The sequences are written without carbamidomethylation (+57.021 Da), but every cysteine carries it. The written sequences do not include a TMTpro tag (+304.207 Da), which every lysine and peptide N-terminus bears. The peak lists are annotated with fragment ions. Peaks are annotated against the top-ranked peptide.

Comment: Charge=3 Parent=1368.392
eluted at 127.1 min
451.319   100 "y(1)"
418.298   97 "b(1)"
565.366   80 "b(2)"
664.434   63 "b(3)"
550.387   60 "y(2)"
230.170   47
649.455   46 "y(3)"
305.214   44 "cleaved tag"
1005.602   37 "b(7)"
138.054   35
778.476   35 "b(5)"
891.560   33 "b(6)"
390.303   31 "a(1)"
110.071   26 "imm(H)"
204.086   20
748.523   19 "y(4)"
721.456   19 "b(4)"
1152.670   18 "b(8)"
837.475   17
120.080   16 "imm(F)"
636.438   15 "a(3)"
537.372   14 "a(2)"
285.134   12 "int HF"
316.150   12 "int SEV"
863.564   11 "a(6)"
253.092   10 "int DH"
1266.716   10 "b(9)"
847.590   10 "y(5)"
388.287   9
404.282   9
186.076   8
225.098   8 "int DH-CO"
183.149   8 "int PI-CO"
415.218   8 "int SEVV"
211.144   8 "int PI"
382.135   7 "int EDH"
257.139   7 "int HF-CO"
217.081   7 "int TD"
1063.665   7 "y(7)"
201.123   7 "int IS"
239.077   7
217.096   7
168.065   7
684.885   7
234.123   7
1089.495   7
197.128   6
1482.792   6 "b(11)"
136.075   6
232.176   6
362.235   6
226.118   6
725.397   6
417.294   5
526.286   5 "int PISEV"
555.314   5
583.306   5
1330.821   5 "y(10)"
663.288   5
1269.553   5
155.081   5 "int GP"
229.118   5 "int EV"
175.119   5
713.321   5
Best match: LFVGGLNFNTDEQALEDHFSSFGPISEVVVVK
Confidence: firm
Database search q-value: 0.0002; From protein: RNA-binding protein 3 (Rbm3, O89086); Taxon: Mus musculus; Measured neutral mass: 4102.154 Da; Residues the ladder does not order: T10-D11, E12-F22, G23-I25, S26-E27

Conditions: The origin of the sample is Mus musculus. Experimental condition: material: chondrocytes; extract: total protein (unenriched); fraction: 12. Protease used: trypsin. Spectrometer: Orbitrap Fusion Lumos.